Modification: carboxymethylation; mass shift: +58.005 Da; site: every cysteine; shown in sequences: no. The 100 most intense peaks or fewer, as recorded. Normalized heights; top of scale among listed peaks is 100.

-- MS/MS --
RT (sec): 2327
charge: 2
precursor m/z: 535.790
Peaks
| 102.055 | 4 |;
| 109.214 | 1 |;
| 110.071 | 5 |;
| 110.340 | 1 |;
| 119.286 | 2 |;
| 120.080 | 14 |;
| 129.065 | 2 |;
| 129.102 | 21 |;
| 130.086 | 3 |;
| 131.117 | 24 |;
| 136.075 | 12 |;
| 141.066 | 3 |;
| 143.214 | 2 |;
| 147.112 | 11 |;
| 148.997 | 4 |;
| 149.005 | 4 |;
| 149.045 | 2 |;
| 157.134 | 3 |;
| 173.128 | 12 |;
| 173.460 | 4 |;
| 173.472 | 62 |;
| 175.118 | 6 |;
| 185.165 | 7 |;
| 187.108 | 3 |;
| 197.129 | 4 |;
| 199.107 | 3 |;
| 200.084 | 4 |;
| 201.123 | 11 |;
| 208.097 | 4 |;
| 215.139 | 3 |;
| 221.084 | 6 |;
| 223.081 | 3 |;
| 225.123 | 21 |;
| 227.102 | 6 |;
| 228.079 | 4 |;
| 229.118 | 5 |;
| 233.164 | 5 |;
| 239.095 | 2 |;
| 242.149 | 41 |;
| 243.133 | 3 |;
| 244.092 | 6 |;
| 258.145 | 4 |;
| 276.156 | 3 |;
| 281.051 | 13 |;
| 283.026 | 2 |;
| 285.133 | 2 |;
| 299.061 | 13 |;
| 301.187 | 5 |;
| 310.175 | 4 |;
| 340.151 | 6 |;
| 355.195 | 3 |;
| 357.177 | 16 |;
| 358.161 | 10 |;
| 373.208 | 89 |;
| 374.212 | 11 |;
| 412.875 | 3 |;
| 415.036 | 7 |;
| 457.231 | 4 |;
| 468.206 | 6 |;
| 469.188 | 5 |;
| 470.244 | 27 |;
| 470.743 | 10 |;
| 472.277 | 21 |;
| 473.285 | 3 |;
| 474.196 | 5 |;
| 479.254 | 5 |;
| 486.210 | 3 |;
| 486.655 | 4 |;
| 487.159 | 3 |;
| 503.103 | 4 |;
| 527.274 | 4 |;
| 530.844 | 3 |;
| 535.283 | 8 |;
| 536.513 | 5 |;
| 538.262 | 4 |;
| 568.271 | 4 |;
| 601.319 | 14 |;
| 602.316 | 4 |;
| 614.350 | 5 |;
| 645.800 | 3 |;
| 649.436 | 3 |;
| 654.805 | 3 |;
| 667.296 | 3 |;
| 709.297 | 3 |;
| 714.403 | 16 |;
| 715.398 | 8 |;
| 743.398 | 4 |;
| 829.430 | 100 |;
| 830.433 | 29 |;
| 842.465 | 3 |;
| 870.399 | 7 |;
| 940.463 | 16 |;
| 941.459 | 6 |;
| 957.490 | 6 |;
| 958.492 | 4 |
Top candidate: LQDLEVPEK, almost certain, 99%
PTMs: none
Formula: C47H79N11O17
Calculated mass: 1069.5655 Da
Explained intensity: 60%
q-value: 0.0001
Observed mass: 1069.565 Da
Residues whose order the peaks leave open: none
Ions assigned:
147.11,y1
276.16,y2
373.21,y3
472.28,y4
601.32,y5
714.40,y6
829.43,y7
957.49,y8
242.15,b2
357.18,b3
129.10,y1-H2O
130.09,y1-NH3
258.15,y2-H2O
355.20,y3-H2O
940.46,y8-NH3
470.24,y8-H2O++
225.12,b2-NH3
340.15,b3-NH3
527.27,precursor-NH3++
197.13,int VP
199.11,int PE-CO
201.12,int DL-CO
215.14,int LE-CO
227.10,int PE
229.12,int DL
243.13,int LE
244.09,int QD
358.16,int DLE
457.23,int DLEV
102.06,E immonium
374.21,y3 M+1
470.74,y8-H2O++ M+1
473.29,y4 M+1
830.43,y7 M+1
941.46,y8-NH3 M+1
958.49,y8 M+1

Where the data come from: This sample is of Sus scrofa origin. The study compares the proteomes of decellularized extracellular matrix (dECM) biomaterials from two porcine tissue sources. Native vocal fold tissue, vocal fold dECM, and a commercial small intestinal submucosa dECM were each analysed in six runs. Sample details: material: vocal fold; treatment: decellularized. Digestion enzyme: trypsin. The measurements were made on Orbitrap Fusion.